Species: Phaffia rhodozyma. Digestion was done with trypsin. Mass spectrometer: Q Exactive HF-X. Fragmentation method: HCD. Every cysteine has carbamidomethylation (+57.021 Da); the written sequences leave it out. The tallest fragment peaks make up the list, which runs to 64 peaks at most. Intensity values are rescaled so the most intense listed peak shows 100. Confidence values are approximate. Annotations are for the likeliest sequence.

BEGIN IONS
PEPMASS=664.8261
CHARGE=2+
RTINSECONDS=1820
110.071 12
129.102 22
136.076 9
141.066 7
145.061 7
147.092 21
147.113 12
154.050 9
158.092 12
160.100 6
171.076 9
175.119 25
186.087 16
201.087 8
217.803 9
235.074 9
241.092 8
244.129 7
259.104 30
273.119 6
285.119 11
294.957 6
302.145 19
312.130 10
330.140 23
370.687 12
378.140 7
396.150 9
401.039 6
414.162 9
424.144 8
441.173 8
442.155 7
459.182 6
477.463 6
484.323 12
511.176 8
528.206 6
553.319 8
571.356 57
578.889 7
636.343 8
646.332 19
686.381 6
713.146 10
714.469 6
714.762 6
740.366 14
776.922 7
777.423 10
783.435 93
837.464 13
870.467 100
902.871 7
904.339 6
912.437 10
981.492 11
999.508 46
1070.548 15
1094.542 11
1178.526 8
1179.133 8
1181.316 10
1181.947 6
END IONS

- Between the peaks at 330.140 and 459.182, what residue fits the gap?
  The gap amounts to 129.042; the matching residue is glutamate (E) at residue mass 129.043.

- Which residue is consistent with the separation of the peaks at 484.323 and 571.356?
  Subtraction gives 87.033, which matches the residue mass of serine (S) (87.032).

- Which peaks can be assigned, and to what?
  y1 at 175.12 | y4 at 484.32 | y5 at 571.36 | y6 at 686.38 | y7 at 783.44 | y8 at 870.47 | y9 at 999.51 | y10 at 1070.55 | b2 at 145.06 | b3 at 259.10 | b4 at 330.14 | b5 at 459.18 | y1-17 at 158.09 | y9-18 at 981.49 | b3-18 at 241.09 | b4-18 at 312.13 | b5-18 at 441.17 | b5-17 at 442.16 | b6-18 at 528.21 | a4 at 302.15 | int NA at 186.09 | int AE at 201.09 | int SNA at 273.12

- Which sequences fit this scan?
  GSNAESPDSPVIR [near certain, 99%]

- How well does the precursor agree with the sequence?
  The calculated m/z equals 664.8257; accordingly, the error equals +0.6 ppm.

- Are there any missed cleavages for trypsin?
  Zero.